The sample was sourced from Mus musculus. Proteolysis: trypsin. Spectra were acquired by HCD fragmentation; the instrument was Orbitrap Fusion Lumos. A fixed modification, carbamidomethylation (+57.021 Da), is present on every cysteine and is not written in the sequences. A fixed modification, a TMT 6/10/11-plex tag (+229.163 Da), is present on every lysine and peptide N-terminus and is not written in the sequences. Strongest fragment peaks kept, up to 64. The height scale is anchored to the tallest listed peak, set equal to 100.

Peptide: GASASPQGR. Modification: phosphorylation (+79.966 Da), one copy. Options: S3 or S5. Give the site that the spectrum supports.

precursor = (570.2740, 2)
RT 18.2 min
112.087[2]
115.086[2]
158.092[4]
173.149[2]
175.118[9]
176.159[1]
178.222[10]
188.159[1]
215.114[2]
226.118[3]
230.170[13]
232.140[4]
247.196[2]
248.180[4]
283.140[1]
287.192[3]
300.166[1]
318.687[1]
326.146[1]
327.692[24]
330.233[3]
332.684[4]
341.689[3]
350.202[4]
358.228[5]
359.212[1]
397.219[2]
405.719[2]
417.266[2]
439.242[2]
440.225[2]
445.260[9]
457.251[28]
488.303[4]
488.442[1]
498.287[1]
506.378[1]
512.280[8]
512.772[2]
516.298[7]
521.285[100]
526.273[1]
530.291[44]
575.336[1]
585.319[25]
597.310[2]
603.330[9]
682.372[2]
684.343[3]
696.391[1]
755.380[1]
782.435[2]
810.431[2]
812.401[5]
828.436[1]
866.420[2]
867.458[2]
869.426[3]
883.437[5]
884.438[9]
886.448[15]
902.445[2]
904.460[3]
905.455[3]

Looking at b_3 at 445.260 and b_4 at 516.298, the match is with S5, not with S3. The modification lies on S5, hence GASAS[Phospho]PQGR.

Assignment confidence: 99%
Labelled peaks: imm R-NH3 112.087, y_1-NH3 158.092, y_1 175.118, y_2-NH3 215.114, internal PQ 226.118, tag ion 230.170, y_2 232.140, internal PQG 283.140, b_1 287.192, a_2 330.233, b_2 358.228, a_3 417.266, y_4-H2O 439.242, y_4-NH3 440.225, b_3 445.260, y_4 457.251, a_4 488.303, b_4-H2O 498.287, b_4 516.298, precursor-H3PO4 2+ 521.285, y_5-H3PO4 526.273, b_5-H3PO4 585.319, y_6-H3PO4 597.310, b_6-H3PO4 682.372, y_7-H3PO4 684.343, y_8-H3PO4 755.380, b_7-H3PO4 810.431, b_8-H3PO4 867.458